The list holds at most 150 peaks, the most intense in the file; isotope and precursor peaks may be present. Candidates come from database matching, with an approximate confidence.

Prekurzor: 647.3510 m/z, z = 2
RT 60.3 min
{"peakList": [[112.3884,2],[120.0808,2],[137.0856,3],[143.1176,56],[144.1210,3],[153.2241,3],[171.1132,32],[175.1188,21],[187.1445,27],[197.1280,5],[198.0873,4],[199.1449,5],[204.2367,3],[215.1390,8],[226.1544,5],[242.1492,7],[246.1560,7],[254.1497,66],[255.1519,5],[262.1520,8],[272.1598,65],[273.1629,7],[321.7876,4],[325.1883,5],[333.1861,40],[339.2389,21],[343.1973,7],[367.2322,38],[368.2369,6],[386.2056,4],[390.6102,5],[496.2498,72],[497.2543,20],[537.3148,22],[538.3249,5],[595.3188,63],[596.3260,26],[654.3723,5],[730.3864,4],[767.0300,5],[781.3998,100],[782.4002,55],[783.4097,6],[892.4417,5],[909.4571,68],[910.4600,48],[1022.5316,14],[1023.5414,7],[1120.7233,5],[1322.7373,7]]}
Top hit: GLTLQWVYSAR [0.99]
Modifications: none | Molecular formula: C60H92N16O16 | Mass error: -0.2 ppm | Share of listed intensity explained: 88% | Bond coverage: 9 of 10 | From protein: Transferrin receptor protein 2 (TFR2, Q9UP52) | Location: 668-678 | Species: Homo sapiens | Order not fixed by the main ion series: G1-L2
Fragment matches: 175.12: y1, 246.16: y2, 333.19: y3, 496.25: y4, 595.32: y5, 781.40: y6, 909.46: y7, 1022.53: y8, 171.11: b2, 272.16: b3, 254.15: b3-H2O, 367.23: b4-H2O, 143.12: a2, 187.14: int LT-CO, 197.13: int LT-H2O, 215.14: int LT, 242.15: int LQ, 325.19: int TLQ-H2O, 343.20: int TLQ, 144.12: a2 isotope, 255.15: b3-H2O isotope, 273.16: b3 isotope, 368.24: b4-H2O isotope, 497.25: y4 isotope, 596.33: y5 isotope, 782.40: y6 isotope, 783.41: y6 2nd isotope, 910.46: y7 isotope, 1023.54: y8 isotope

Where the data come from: Source species: Homo sapiens. The protein sample was treated with trypsin for digestion. Method used for fragmentation: HCD.